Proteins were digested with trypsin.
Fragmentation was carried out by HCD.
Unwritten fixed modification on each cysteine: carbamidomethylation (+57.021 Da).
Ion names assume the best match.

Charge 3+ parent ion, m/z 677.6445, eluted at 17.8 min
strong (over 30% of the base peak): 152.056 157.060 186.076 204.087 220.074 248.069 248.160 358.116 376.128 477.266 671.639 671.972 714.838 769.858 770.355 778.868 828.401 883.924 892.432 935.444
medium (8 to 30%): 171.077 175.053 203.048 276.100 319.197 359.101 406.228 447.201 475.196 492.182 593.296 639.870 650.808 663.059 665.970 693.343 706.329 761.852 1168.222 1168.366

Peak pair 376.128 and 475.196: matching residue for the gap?
The gap amounts to 99.068; the matching residue is valine (V) at residue mass 99.068.

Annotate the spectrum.
y2 +TK at 248.160; y3 +A at 319.197; y4 +S at 406.228; y5 +A at 477.266; y7 +TD at 693.343; y9 +NQ at 935.444; y11^2+ +HL at 593.296; y12^2+ +D at 650.808; y13^2+ +Q at 714.838; y14^2+ +Q at 778.868; y15^2+ +V at 828.401; y16^2+ +Q at 892.432; b2 +CS at 248.069; b3 +Q at 376.128; b4 +V at 475.196; y13-17^2+ at 706.329; y14-18^2+ at 769.858; y14-17^2+ at 770.355; y16-17^2+ at 883.924; b3-18 at 358.116; b3-17 at 359.101; a2 at 220.074; a4 at 447.201; precursor-18^3+ at 671.639; precursor-17^3+ at 671.972

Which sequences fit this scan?
* CSQVQQDHLNQTDASATK [99%]

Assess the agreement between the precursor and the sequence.
The deviation from the calculated m/z of 677.6447 is -0.3 ppm.

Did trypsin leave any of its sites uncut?
None present.